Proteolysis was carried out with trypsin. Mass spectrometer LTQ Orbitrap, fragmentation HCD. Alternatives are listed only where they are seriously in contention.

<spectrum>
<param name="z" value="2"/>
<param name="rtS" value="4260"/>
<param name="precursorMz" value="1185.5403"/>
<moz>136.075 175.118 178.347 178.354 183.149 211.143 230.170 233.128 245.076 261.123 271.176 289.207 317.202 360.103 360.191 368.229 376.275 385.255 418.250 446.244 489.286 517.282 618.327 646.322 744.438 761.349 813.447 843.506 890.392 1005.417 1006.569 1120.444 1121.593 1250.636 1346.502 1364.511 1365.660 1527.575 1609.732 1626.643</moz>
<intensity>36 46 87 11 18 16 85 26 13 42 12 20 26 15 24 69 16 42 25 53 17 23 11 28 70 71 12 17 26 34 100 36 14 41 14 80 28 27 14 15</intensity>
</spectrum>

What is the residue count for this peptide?
18 residues in total.

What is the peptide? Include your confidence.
{"(tmt)-SEAEDEDDEDYVPYVPLR": "secure"}

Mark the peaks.
175.118 is y1; 385.255 is y3; 744.438 is y6; 843.506 is y7; 1006.569 is y8; 1121.593 is y9; 1250.636 is y10; 1365.660 is y11; 1609.732 is y13; 317.202 is b1; 446.244 is b2; 517.282 is b3; 646.322 is b4; 761.349 is b5; 890.392 is b6; 1005.417 is b7; 1120.444 is b8; 1364.511 is b10; 1527.575 is b11; 1626.643 is b12; 271.176 is y2-17; 368.229 is y3-17; 1346.502 is b10-18; 289.207 is a1; 418.250 is a2; 489.286 is a3; 618.327 is a4; 183.149 is internal PL-28; 211.143 is internal PL; 233.128 is internal PY-28; 245.076 is internal ED; 261.123 is internal PY; 360.103 is internal DED; 360.191 is internal YVP; 136.075 is imm Y; 230.170 is cleaved tag